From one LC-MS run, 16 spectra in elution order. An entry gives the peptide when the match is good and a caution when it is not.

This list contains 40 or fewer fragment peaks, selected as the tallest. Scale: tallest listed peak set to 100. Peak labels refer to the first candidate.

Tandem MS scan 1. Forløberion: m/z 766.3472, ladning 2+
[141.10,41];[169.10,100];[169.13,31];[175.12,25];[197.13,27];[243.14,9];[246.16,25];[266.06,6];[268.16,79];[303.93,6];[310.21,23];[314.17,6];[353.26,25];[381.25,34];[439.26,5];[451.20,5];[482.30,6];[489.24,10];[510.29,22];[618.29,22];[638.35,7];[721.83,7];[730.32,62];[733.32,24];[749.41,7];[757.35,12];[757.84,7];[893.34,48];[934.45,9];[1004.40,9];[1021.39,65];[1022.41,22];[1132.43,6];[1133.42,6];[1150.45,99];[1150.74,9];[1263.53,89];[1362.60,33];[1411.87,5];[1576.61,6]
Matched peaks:
mz,ion
175.12,y1
246.16,y2
489.24,y4
618.29,y5
733.32,y6
893.34,y7
1021.39,y8
1150.45,y9
1263.53,y10
1362.60,y11
730.32,y12(2+)
169.10,b2
268.16,b3
381.25,b4
510.29,b5
638.35,b6
1132.43,y9-H2O
1133.42,y9-NH3
721.83,y12-NH3(2+)
141.10,a2
353.26,a4
169.13,PV-CO internal
197.13,PV internal
243.14,LE internal
310.21,PVL internal
Candidate: APVLEQC(cam)DENEAR via the M+1 peak
Confidence: 99%
Other candidates: none in contention
Cleavages seen: 11 of 12
Order not shown by the fragments: N10-E11

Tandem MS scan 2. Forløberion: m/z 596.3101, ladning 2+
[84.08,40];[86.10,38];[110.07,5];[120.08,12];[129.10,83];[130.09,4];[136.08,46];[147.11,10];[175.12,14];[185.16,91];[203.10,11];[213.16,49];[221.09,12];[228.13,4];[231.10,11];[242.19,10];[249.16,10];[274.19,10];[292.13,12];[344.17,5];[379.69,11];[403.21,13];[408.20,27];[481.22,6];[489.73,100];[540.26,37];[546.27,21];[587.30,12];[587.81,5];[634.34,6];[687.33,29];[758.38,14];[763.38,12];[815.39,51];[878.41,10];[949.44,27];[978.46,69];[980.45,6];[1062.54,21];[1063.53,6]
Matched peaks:
mz,ion
175.12,y1
634.34,y6
763.38,y7
878.41,y8
949.44,y9
242.19,b2
587.30,precursor-NH3(2+)
84.08,imm(K-NH3)
86.10,imm(L/I)
Candidate: KLADEMTVGAR via the M+1 peak
Confidence: 90%
Other candidates: none in contention
Cleavages seen: 5 of 10
Order not shown by the fragments: K1-L2, M6-A10

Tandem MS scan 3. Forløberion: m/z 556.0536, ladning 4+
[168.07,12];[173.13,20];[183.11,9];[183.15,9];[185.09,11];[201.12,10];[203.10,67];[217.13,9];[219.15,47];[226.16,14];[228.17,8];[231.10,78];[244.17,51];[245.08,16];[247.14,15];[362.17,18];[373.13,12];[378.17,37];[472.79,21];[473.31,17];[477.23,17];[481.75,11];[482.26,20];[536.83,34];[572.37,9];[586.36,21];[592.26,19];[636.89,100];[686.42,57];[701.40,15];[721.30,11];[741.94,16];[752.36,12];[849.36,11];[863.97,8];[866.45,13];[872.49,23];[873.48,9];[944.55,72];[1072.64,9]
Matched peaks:
mz,ion
244.17,y2
473.31,y4
572.37,y5
944.55,y8
472.79,y8(2+)
536.83,y9(2+)
586.36,y10(2+)
636.89,y11(2+)
686.42,y12(2+)
872.49,y15(2+)
231.10,b2
378.17,b3
477.23,b4
592.26,b5
721.30,b6
849.36,b7
226.16,y2-H2O
741.94,y13-NH3(2+)
863.97,y15-NH3(2+)
203.10,a2
173.13,VT-CO internal
183.11,VT-H2O internal
201.12,VT internal
219.15,FV-CO internal
228.17,VK internal
245.08,DE internal
247.14,FV internal
362.17,FVD internal
373.13,DEQ internal
701.40,PQFVTK internal
Candidate: TEFVDEQVTVKPQFVTKPK via the M+1 peak
Confidence: 99%
Other candidates: none in contention
Cleavages seen: 13 of 18
Order not shown by the fragments: T1-E2, P12-F14, T16-K17, P18-K19

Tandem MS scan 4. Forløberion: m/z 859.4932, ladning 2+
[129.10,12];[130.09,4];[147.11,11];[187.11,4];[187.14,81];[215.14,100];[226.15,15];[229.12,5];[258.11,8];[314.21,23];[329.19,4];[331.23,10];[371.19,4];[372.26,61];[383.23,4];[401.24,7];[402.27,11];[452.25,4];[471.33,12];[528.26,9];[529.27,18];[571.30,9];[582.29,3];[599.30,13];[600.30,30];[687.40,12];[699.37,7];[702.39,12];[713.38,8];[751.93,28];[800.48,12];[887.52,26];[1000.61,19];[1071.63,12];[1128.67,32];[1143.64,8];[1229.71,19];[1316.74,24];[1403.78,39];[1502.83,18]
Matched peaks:
mz,ion
147.11,y1
372.26,y3
471.33,y4
687.40,y6
800.48,y7
887.52,y8
1000.61,y9
1071.63,y10
1128.67,y11
1229.71,y12
1316.74,y13
1403.78,y14
702.39,y14(2+)
1502.83,y15
751.93,y15(2+)
215.14,b2
314.21,b3
401.24,b4
129.10,y1-H2O
130.09,y1-NH3
383.23,b4-H2O
571.30,b6-H2O
699.37,b8-H2O
187.14,a2
187.11,VS internal
226.15,PK internal
229.12,EV internal
Candidate: TIVSSTGALSLSEVPKK via the M+1 peak
Confidence: 99%
Other candidates: none in contention
Cleavages seen: 13 of 16
Order not shown by the fragments: T1-I2, S12-E13, P15-K16

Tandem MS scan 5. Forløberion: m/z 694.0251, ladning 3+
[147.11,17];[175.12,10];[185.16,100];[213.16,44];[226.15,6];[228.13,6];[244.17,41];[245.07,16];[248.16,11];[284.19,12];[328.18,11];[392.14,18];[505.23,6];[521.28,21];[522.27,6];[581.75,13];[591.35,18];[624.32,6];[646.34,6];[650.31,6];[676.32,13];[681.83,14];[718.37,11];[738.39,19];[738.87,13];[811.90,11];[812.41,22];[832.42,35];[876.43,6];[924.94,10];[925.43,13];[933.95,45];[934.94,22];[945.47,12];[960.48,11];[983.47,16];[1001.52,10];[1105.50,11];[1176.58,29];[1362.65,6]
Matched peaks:
mz,ion
147.11,y1
244.17,y2
591.35,y5
624.32,y10(2+)
1362.65,y11
681.83,y11(2+)
738.39,y12(2+)
811.90,y13(2+)
876.43,y14(2+)
933.95,y15(2+)
983.47,y16(2+)
213.16,b2
328.18,b3
832.42,b7
226.15,y2-H2O
924.94,y15-H2O(2+)
925.43,y15-NH3(2+)
185.16,a2
245.07,DE internal
392.14,DEF internal
505.23,DEFL internal
812.41,y13(2+) iso1
Candidate: IVDEFLDFEDHKPIHPK via the M+1 peak
Confidence: 99%
Other candidates: none in contention
Cleavages seen: 10 of 16
Order not shown by the fragments: F8-K12, P13-H15

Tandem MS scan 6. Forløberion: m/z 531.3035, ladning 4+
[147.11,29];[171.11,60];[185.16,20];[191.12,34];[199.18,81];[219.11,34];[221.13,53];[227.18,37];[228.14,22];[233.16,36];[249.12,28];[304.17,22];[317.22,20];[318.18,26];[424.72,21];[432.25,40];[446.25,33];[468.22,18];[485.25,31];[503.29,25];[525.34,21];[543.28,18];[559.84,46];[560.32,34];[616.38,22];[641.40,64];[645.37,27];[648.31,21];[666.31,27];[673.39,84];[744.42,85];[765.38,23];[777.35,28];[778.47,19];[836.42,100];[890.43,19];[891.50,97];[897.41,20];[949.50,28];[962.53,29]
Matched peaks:
mz,ion
147.11,y1
641.40,y6
503.29,y9(2+)
559.84,y10(2+)
616.38,y11(2+)
485.25,b4
648.31,b5
777.35,b6
890.43,b7
468.22,b4-NH3
Candidate: KNNQYELILNIHPGQIVK via the M+1 peak
Confidence: 99%
Other candidates: none in contention
Cleavages seen: 8 of 17
Order not shown by the fragments: K1-Q4, N10-H12, P13-V17

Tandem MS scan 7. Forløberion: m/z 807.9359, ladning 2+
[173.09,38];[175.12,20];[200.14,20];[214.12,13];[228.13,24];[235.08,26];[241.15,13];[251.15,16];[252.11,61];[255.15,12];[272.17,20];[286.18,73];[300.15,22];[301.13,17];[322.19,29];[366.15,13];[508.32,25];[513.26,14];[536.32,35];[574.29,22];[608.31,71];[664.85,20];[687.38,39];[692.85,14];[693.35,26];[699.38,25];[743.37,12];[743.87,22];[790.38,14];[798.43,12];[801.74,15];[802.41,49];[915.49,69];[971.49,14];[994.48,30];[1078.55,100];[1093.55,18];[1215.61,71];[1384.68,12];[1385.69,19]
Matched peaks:
mz,ion
175.12,y1
272.17,y2
574.29,y5
687.38,y6
802.41,y7
915.49,y8
1078.55,y9
1215.61,y10
608.31,y10(2+)
664.85,y11(2+)
173.09,b2
286.18,b3
536.32,b5
699.38,b6
255.15,y2-NH3
508.32,a5
798.43,precursor-H2O(2+)
251.15,LH internal
301.13,HY internal
Candidate: TALLHYLDITSNPR via the M+1 peak
Confidence: 99%
Other candidates: none in contention
Cleavages seen: 10 of 13
Order not shown by the fragments: T1-A2, T10-N12

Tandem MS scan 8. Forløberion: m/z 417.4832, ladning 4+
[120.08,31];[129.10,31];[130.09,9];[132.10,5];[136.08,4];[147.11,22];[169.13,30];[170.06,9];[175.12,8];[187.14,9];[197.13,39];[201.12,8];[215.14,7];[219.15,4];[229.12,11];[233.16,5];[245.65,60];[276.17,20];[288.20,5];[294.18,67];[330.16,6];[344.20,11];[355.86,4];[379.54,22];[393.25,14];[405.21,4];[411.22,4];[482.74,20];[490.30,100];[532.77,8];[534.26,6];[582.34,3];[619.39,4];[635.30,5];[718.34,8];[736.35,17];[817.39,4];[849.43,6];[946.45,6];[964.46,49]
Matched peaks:
mz,ion
147.11,y1
294.18,y2
393.25,y3
197.13,y3(2+)
490.30,y4
245.65,y4(2+)
276.17,b2
405.21,b3
534.26,b4
635.30,b5
736.35,b6
849.43,b7
964.46,b8
482.74,b8(2+)
129.10,y1-H2O
130.09,y1-NH3
718.34,b6-H2O
946.45,b8-H2O
187.14,TI-CO internal
201.12,ID-CO internal
215.14,TI internal
229.12,ID internal
330.16,TID internal
344.20,PVF internal
120.08,imm(F)
Candidate: FKEETTIDLVPVFK via the M+1 peak
Confidence: 99%
Other candidates: none in contention
Cleavages seen: 11 of 13
Order not shown by the fragments: F1-K2, L9-V10

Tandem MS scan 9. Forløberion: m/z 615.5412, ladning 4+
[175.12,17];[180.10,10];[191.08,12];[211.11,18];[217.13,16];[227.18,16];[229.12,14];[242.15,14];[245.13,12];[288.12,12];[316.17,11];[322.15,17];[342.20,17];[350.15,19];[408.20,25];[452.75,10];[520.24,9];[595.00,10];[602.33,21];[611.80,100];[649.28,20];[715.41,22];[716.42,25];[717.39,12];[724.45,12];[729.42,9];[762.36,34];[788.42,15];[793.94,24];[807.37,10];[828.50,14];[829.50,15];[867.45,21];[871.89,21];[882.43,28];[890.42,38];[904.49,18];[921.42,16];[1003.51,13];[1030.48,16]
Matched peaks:
mz,ion
175.12,y1
611.80,y11(2+)
408.20,y11(3+)
807.37,y14(2+)
871.89,y15(2+)
921.42,y16(2+)
1030.48,y18(2+)
316.17,PFA internal
Candidate: GPPFAFVEFEDPRDADDAVHAR via the M+1 peak
Confidence: 90%
Other candidates: none in contention
Cleavages seen: 6 of 21
Order not shown by the fragments: G1-F4, A5-F6, F9-D11, P12-A21

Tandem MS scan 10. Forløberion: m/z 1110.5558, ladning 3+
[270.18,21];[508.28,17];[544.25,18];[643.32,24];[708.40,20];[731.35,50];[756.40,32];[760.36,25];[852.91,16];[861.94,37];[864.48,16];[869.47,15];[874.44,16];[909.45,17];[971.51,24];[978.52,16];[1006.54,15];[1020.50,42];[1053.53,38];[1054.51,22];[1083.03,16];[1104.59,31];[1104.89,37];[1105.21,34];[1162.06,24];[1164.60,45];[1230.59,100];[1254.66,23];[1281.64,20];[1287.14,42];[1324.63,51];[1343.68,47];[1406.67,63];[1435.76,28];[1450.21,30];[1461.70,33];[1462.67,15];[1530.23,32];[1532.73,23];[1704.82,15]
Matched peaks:
mz,ion
508.28,y4
708.40,y6
864.48,y8
1164.60,y11
1324.63,y12
1461.70,y13
731.35,y13(2+)
1532.73,y14
1704.82,y16
852.91,y16(2+)
909.45,y17(2+)
1162.06,y21(2+)
1230.59,y22(2+)
1287.14,y23(2+)
1343.68,y24(2+)
1450.21,y27(2+)
1530.23,y28(2+)
1020.50,y28(3+)
270.18,b3
544.25,b6
643.32,b7
756.40,b8
1006.54,b10
1083.03,b20(2+)
Candidate: GLVC(cam)GGVLIHENYVLTAAHC(cam)GENGVSISFVR via the M+1 peak
Confidence: 99%
Other candidates: none in contention
Cleavages seen: 16 of 30
Order not shown by the fragments: G1-V3, E11-V14, T16-A17, G21-N23, G24-V25, S26-I27, S28-R31

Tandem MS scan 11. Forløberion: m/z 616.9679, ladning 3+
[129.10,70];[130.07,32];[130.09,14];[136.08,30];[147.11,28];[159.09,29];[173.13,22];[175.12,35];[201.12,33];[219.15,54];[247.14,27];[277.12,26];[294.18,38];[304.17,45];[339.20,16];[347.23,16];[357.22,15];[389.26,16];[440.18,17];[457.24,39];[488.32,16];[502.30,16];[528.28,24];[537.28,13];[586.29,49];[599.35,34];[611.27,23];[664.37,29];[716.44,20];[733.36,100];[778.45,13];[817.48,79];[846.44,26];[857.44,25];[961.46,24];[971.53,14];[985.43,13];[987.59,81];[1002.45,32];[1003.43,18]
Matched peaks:
mz,ion
147.11,y1
294.18,y2
457.24,y3
586.29,y4
733.36,y5
846.44,y6
961.46,y7
357.22,b3
1002.45,b8
129.10,y1-H2O
130.09,y1-NH3
339.20,b3-H2O
985.43,b8-NH3
440.18,FEY internal
136.08,imm(Y)
159.09,imm(W)
Candidate: IKDWTNEDIFEYFK via the M+1 peak
Confidence: 99%
Other candidates: none in contention
Cleavages seen: 8 of 13
Order not shown by the fragments: I1-D3, W4-E7

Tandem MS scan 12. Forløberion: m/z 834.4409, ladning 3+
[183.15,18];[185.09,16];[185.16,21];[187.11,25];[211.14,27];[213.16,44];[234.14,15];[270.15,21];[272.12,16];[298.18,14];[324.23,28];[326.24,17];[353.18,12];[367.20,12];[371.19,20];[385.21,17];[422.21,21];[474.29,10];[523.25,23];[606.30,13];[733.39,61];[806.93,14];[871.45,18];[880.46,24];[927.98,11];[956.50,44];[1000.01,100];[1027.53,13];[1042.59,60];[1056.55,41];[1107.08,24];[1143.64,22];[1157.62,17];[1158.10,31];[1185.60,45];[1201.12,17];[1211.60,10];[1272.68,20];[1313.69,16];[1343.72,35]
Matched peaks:
mz,ion
234.14,y2
422.21,y4
523.25,y5
733.39,y7
367.20,y7(2+)
880.46,y8
1027.53,y9
1185.60,y11
1313.69,y12
806.93,y15(2+)
871.45,y16(2+)
927.98,y17(2+)
956.50,y18(2+)
1000.01,y19(2+)
1056.55,y20(2+)
1107.08,y21(2+)
1157.62,y22(2+)
1201.12,y23(2+)
187.11,b2
270.15,b3-H2O
371.19,b4-H2O
183.15,PL-CO internal
211.14,PL internal
Candidate: VSTTLSGLEGELKGTFFPLTGMSK via the M+1 peak
Confidence: 99%
Other candidates: none in contention
Cleavages seen: 17 of 23
Order not shown by the fragments: G10-L12, G14-T15, P18-L19, G21-M22, S23-K24

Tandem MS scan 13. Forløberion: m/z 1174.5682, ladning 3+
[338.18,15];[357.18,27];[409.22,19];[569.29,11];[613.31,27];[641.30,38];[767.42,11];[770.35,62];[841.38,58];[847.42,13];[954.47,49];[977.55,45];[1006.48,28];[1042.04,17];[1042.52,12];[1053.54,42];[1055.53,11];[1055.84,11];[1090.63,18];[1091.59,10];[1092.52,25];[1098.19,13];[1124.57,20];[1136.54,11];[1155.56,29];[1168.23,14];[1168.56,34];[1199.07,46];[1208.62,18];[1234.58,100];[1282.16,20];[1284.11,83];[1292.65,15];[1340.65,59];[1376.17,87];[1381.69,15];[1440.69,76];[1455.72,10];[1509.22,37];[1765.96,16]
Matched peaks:
mz,ion
569.29,y9(2+)
847.42,y14(2+)
1155.56,y20(2+)
1199.07,y21(2+)
1234.58,y22(2+)
1284.11,y23(2+)
1340.65,y24(2+)
1376.17,y25(2+)
1440.69,y26(2+)
1509.22,y27(2+)
1098.19,y29(3+)
1136.54,y30(3+)
357.18,b3
641.30,b5
770.35,b6
841.38,b7
954.47,b8
1053.54,b9
1124.57,b10
1006.48,b19(2+)
613.31,a5
1168.23,precursor-H2O(3+)
1168.56,precursor-NH3(3+)
Candidate: IDQFHEALVASGAVMEEALGWERPAYFVNDR via the M+1 peak
Confidence: 90%
Other candidates: none in contention
Cleavages seen: 14 of 30
Order not shown by the fragments: G12-E17, A18-L19, G20-E22, R23-R31

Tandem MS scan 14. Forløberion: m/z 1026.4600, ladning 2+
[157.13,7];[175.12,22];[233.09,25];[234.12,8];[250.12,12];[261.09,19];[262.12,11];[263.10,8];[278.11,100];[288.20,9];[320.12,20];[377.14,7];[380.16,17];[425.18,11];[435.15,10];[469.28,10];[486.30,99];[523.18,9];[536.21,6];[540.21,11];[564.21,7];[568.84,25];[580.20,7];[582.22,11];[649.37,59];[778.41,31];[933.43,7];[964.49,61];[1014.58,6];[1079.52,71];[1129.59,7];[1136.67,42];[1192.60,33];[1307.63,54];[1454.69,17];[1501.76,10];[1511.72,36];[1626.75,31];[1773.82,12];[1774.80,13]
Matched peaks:
mz,ion
175.12,y1
288.20,y2
486.30,y4
649.37,y5
778.41,y6
964.49,y7
1079.52,y8
1192.60,y9
1307.63,y10
1454.69,y11
1511.72,y12
1626.75,y13
1773.82,y14
278.11,b2
425.18,b3
540.21,b4
469.28,y4-NH3
261.09,b2-NH3
523.18,b4-NH3
580.20,b5-NH3
250.12,a2
234.12,NF-CO internal
262.12,NF internal
263.10,FD internal
320.12,FDG internal
377.14,NFD internal
435.15,DGFD internal
Candidate: YNFDGFDIDWEYPTLR via the M+1 peak
Confidence: 99%
Other candidates: none in contention
Cleavages seen: 13 of 15
Order not shown by the fragments: Y1-N2, P13-T14

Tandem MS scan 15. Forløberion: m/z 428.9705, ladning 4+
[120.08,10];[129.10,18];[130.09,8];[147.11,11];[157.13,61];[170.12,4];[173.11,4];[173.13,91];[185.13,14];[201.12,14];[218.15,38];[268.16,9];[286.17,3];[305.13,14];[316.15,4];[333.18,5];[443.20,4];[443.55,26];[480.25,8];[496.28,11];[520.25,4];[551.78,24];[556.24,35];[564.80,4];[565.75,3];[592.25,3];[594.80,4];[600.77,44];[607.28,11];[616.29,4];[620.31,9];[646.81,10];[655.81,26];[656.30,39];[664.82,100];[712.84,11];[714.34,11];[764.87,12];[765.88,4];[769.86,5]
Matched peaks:
mz,ion
147.11,y1
218.15,y2
333.18,y3
480.25,y4
616.29,y10(2+)
664.82,y11(2+)
714.34,y12(2+)
764.87,y13(2+)
185.13,b2
286.17,b3
129.10,y1-H2O
130.09,y1-NH3
201.12,y2-NH3
316.15,y3-NH3
607.28,y10-H2O(2+)
655.81,y11-H2O(2+)
656.30,y11-NH3(2+)
268.16,b3-H2O
157.13,a2
120.08,imm(F)
Candidate: ALTVPELVLQMFDAK with a calcium ion in place of two protons (+37.947 Da) (unlocalised)
Confidence: 90%
Other candidates: none in contention

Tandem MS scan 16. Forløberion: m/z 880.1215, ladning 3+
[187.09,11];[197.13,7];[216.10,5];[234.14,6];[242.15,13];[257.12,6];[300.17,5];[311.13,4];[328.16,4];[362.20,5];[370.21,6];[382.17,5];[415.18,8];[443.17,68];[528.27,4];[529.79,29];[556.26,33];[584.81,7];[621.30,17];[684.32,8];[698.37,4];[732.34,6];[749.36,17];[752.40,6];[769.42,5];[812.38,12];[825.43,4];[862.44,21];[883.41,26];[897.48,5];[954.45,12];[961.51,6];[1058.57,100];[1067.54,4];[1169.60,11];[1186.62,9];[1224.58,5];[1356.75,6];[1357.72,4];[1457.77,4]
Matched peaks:
mz,ion
234.14,y2
362.20,y3
621.30,y5
749.36,y6
862.44,y7
961.51,y8
1058.57,y9
529.79,y9(2+)
1186.62,y10
1457.77,y13
443.17,b3
556.26,b4
684.32,b5
812.38,b6
883.41,b7
954.45,b8
1067.54,b9
732.34,y6-NH3
1169.60,y10-NH3
584.81,y10-H2O(2+)
415.18,a3
528.27,a4
197.13,PV internal
216.10,NT internal
242.15,LQ internal
257.12,QQ internal
300.17,LW internal
328.16,QQA internal
370.21,LQQ internal
Candidate: C(pyrocam)LWLQQAALNTGLQPVIQC(cam)VQSK
Confidence: 70%
Other candidates: something unlisted (prob. 30%)

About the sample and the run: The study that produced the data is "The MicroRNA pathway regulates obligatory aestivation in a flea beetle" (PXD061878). Organism of origin: Psylliodes chrysocephalus. Sample details: material: whole body, adult females (pool of 4). Proteins were cut into peptides with trypsin. Instrument and fragmentation method: Q Exactive, HCD.